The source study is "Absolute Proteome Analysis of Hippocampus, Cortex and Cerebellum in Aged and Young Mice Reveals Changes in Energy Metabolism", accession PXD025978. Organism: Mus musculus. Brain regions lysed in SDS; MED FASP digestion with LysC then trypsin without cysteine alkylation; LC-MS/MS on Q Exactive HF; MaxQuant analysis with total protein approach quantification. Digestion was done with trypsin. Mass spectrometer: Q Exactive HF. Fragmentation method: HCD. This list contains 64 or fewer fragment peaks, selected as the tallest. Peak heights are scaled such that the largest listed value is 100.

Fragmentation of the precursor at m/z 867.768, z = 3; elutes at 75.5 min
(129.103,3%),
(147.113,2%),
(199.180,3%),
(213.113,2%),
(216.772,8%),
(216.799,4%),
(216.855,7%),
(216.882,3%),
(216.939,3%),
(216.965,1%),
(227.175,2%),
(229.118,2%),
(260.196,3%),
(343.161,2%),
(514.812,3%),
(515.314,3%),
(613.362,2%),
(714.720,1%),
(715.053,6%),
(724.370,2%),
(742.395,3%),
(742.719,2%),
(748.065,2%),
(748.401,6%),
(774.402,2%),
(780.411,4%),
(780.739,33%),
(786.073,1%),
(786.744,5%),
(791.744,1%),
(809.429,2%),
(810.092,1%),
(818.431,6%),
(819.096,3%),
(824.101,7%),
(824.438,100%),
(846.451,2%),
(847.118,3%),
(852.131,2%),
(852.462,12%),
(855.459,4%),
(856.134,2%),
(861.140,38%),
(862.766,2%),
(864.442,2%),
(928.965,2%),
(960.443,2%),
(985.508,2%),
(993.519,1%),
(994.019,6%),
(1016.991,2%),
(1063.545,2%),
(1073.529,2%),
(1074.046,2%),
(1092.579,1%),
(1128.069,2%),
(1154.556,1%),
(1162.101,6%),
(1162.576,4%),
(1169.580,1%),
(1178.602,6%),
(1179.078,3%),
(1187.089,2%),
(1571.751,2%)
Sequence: VENILLHDRGHYVLCDFGSATNK
Estimated confidence: 0.90
Modifications: none
Chemical formula: C114H177N33O35S
Calculated mass: 2600.2806 Da
Matched intensity: 5%
Backbone bonds with an ion: 8 of 22
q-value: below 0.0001
Observed mass: 2600.282 Da
Order taken from the database: V1-E2, H7-Y12, V13-D16, F17-N22
Marked peaks:
m/z 129.103: y1-H2O
m/z 147.113: y1
m/z 229.118: b2
m/z 343.161: b3
m/z 724.370: y7
m/z 960.443: y17^2
m/z 1016.991: y18^2
m/z 1073.529: y19^2
m/z 1154.556: y11
m/z 1187.089: y21^2